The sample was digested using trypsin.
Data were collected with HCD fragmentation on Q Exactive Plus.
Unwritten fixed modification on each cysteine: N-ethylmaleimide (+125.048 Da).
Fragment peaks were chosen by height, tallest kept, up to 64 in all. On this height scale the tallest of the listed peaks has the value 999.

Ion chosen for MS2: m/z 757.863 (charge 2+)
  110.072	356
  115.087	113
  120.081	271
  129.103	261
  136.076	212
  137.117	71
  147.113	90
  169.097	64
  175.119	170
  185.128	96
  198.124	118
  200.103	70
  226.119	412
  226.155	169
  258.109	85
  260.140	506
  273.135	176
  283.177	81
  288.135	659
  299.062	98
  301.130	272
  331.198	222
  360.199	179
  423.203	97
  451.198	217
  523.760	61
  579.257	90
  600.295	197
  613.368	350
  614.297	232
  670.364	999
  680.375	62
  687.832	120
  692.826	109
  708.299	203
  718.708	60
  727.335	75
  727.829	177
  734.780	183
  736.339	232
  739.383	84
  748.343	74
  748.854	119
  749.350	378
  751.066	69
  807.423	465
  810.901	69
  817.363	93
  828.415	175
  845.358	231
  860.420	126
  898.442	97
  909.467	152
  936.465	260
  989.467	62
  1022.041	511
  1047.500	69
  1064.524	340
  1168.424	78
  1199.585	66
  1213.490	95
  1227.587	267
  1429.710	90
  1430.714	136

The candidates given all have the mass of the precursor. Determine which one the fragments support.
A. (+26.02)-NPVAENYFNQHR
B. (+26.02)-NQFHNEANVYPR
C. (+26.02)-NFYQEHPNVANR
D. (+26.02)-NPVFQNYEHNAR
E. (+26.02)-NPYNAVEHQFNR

C

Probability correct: 0.85
Assigned peaks: 110.07 = Imm-H; 120.08 = Imm-F; 136.08 = Imm-Y; 175.12 = y1; 258.11 = internal-QE; 260.14 = a2; 288.14 = b2; 360.20 = y3; 423.20 = a3; 451.20 = b3; 523.76 = y9-H2O++; 579.26 = b4; 614.30 = y10++; 670.36 = y6; 687.83 = y11++; 708.30 = b5; 748.85 = precursor-H2O++; 749.35 = precursor-NH3++; 807.42 = y7; 817.36 = a6; 845.36 = b6; 936.47 = y8; 1047.50 = y9-NH3; 1064.52 = y9; 1227.59 = y10